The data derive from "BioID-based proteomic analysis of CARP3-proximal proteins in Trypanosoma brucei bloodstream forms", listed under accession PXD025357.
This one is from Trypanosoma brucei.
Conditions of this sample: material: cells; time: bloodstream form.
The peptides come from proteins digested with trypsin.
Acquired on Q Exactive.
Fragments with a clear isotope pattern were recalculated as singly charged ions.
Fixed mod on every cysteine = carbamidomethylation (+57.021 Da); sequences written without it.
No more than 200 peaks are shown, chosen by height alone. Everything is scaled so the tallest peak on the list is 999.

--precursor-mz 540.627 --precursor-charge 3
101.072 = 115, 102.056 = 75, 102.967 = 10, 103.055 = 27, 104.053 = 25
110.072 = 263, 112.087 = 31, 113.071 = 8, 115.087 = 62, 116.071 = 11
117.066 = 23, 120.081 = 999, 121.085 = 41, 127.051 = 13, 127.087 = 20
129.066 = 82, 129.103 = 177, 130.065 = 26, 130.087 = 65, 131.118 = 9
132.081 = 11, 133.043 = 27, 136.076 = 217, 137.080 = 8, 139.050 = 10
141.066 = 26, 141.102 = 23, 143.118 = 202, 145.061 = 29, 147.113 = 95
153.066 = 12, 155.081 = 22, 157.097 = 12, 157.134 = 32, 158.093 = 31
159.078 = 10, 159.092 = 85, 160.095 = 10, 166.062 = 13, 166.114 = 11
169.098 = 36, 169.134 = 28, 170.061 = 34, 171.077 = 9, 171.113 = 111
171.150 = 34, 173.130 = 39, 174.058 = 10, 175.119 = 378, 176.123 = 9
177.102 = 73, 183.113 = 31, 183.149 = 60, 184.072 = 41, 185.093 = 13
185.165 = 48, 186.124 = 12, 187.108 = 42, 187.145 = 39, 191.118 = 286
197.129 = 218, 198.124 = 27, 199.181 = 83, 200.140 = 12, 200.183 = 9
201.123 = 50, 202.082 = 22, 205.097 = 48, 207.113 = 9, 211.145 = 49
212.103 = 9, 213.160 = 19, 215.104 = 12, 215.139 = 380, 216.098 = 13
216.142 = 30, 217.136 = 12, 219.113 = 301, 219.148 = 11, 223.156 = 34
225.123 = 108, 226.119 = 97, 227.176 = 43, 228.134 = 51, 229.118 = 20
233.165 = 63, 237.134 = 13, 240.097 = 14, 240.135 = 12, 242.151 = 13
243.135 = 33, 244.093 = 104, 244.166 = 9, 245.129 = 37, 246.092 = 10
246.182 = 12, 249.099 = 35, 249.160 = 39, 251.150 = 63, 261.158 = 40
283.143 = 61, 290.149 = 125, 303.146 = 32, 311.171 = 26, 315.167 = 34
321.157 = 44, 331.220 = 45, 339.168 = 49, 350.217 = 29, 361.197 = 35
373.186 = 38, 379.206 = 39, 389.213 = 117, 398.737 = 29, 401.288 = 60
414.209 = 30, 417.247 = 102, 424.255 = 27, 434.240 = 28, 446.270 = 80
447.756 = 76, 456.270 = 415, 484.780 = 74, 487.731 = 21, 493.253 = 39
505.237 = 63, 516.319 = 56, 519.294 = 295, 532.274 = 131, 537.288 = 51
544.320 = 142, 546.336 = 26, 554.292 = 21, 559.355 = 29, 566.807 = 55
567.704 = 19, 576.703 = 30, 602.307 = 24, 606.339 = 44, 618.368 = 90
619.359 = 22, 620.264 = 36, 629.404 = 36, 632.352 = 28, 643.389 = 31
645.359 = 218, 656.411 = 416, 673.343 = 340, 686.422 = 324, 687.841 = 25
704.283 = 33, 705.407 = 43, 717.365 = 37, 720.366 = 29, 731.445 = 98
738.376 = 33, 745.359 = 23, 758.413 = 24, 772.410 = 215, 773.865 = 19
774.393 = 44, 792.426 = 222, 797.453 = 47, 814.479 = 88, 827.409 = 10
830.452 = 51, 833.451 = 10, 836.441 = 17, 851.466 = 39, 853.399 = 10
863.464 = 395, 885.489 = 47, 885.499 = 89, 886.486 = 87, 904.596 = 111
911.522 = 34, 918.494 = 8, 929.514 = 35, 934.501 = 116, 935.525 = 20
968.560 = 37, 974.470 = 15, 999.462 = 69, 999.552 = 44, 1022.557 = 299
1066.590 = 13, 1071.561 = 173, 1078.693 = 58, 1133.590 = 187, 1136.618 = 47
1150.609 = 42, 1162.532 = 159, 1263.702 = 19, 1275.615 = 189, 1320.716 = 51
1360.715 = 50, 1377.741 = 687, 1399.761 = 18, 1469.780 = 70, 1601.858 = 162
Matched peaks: 175.119 [y1 +R] | 290.149 [y2 +D] | 389.213 [y3 +V] | 673.343 [y5 +HF] | 772.410 [y6 +V] | 885.499 [y7 +L] | 1022.557 [y8 +H] | 1150.609 [y9 +Q] | 1263.702 [y10 +L] | 632.352 [y10²⁺] | 1320.716 [y11 +G] | 1377.741 [y12 +G] | 243.135 [b2 +EL] | 158.093 [y1-NH3] | 434.240 [y7-H2O²⁺] | 1133.590 [y9-NH3] | 566.807 [y9-H2O²⁺] | 1360.715 [y12-NH3] | 225.123 [b2-H2O] | 339.168 [b4-H2O] | 717.365 [b7-H2O] | 830.452 [b8-H2O] | 929.514 [b9-H2O] | 1066.590 [b10-H2O] | 102.056 [a1] | 215.139 [a2] | 228.134 [internal-LGG] | 350.217 [internal-HLV] | 101.072 [Imm-Q] | 110.072 [Imm-H] | 112.087 [Imm-R-NH3] | 120.081 [Imm-F] | 121.085 [Imm-F 13C] | 176.123 [y1 13C] | 216.142 [a2 13C]
Top candidate: ELGGLQHLVHFVDR (confidence 99%)
Modified residues: none
Chemical formula: C73H114N22O20
Calculated mass: 1618.8580 Da
Intensity explained: 34%
Cleavages seen: 11 of 13
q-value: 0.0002
Neutral mass: 1618.859 Da